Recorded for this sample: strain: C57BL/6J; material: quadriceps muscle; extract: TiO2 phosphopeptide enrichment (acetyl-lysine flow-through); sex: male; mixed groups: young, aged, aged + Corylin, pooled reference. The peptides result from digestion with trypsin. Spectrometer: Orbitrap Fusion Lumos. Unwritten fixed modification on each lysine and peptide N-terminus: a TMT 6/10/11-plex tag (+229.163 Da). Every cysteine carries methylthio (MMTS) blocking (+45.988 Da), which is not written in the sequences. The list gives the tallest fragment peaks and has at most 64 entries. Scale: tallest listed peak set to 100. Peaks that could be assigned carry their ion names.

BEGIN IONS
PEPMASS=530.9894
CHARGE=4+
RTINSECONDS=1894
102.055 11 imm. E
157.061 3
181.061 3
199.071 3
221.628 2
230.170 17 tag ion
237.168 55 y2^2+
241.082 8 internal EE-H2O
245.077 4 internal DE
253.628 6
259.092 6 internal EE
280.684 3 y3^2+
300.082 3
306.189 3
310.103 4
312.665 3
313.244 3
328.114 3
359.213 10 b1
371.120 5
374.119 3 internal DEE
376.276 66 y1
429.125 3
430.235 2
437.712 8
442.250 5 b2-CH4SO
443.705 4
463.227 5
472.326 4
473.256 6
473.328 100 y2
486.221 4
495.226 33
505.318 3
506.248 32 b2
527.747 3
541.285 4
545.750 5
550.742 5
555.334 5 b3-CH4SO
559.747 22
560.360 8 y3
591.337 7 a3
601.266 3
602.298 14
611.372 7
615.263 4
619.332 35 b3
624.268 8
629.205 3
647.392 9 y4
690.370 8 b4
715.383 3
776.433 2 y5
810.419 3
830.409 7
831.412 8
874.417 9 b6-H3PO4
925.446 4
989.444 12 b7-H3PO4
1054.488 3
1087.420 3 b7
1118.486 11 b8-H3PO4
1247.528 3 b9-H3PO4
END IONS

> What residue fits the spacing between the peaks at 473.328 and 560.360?
Delta = 87.032; match: serine (S) (residue mass 87.032).

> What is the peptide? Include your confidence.
  EM(+15.99)LAS(+79.97)DDEEESSPK (0.99)

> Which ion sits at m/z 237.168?
At m/z 237.168 the ion is y2^2+, which denotes the last 2 residues (PK), charge 2+.